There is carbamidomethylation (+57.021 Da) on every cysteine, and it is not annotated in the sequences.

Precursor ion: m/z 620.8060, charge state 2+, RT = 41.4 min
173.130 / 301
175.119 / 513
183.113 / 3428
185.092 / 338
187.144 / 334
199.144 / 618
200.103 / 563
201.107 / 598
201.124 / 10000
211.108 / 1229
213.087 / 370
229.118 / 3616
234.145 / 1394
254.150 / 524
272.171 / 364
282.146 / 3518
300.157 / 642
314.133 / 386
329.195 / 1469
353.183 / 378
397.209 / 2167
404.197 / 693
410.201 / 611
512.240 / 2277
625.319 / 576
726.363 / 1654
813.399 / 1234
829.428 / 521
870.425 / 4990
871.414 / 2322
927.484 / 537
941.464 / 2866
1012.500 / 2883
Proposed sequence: EVAAGSTLDYSK
Confidence in the match: 99%
Modified residues: none; Chemical formula: C53H85N13O21; Theoretical neutral mass: 1239.5983 Da; Error: -0.7 ppm; Intensity explained: 75%; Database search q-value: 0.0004; Measured neutral mass: 1239.597 Da; Order taken from the database: E1-V2, S11-K12
Peak assignments:
  200.103 internal AAG
  201.124 a2
  211.108 b2-H2O
  229.118 b2
  234.145 y2
  282.146 b3-H2O
  300.157 b3
  353.183 b4-H2O
  397.209 y3
  410.201 b5-H2O
  512.240 y4
  625.319 y5
  726.363 y6
  813.399 y7
  870.425 y8
  941.464 y9
  1012.500 y10

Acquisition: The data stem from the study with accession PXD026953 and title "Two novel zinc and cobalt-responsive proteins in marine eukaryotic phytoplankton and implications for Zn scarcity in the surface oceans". Log-phase biomass pooled from duplicate cultures; SDS/HEPES lysis, DTT/iodoacetamide, magnetic bead (SP3-like) cleanup, overnight trypsin digestion; reverse-phase LC-MS/MS on a Q Exactive, technical triplicate injections, spectral counting. Sample details: organism: Thalassiosira pseudonana; strain: CCMP1335; material: whole cells; treatment: cobalt added (no zinc); time: log phase; medium: EDTA-buffered trace metal seawater medium. Proteins were subjected to digestion with trypsin. Acquisition was done on Q Exactive.